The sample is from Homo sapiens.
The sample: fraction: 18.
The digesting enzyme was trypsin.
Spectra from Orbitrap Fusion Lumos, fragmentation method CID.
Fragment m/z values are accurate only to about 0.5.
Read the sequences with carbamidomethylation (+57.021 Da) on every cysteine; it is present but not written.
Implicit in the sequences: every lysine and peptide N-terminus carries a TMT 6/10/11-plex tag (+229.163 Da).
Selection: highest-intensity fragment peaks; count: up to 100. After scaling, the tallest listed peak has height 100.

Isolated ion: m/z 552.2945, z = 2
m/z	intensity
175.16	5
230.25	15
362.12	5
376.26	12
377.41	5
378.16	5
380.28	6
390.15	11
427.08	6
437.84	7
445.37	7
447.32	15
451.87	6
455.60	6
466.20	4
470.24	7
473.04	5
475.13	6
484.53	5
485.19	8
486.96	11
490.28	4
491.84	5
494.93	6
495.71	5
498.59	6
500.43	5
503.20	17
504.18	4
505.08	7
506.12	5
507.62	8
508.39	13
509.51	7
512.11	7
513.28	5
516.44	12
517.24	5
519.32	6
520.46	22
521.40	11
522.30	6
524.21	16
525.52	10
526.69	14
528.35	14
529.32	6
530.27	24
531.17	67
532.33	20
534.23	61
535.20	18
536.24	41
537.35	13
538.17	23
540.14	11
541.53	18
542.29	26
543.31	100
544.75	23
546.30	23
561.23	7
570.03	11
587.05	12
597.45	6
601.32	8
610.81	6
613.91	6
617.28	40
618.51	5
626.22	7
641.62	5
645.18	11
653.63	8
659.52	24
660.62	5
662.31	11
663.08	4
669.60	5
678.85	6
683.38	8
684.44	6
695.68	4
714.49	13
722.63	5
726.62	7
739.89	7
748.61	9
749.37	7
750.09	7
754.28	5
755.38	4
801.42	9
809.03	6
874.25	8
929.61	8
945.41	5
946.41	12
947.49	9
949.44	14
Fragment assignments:
y1	175.16
y5	601.32
b2	503.20
b3	617.28
b5	801.42
b6	929.61
y4-17	470.24
b2-18	485.19
y3 or b1	390.15
y6 or b4	714.49
parent-18^2	543.31
b2 isotope	504.18
Peptide: CLNPSQR, 0.98
PTMs: only the fixed ones; Molecular formula: C42[13C]4H79N14[15N]O14S; Precursor error: -1.1 ppm; Share of listed intensity explained: 19%; From protein: Zinc finger protein 611 (ZNF611, Q8N823); Taxon: Homo sapiens; Order taken from the database: C1-L2, P4-S5